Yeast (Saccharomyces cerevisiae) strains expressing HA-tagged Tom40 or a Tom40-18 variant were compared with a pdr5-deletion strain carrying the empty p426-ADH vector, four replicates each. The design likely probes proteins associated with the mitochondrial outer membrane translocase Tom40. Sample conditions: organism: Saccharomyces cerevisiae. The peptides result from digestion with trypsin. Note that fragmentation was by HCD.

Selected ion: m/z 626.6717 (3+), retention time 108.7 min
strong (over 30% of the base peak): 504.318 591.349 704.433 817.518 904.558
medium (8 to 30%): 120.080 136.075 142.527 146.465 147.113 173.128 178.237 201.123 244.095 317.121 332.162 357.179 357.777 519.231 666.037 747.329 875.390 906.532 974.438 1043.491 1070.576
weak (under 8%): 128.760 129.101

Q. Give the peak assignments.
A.
imm F	120.080
y1-18	129.101
y1	147.113
int(SL-28)	173.128
int(SL)	201.123
int(DQ)	244.095
int(SPF)	332.162
int(LDQ)	357.179
y4	504.318
y5	591.349
y6	704.433
b7	747.329
y7	817.518
b8	875.390

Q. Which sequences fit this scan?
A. GGFQELDQVSLLSPFLK
P(correct): 0.99
Close rivals: none close

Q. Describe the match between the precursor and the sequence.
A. Theory gives m/z 626.6718; the error is then -0.1 ppm.

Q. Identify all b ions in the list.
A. b7 and b8.

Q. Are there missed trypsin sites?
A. There are none.

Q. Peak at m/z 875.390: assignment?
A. The annotation at m/z 875.390 is b8, which stands for the first 8 residues (GGFQELDQ), charge 1+.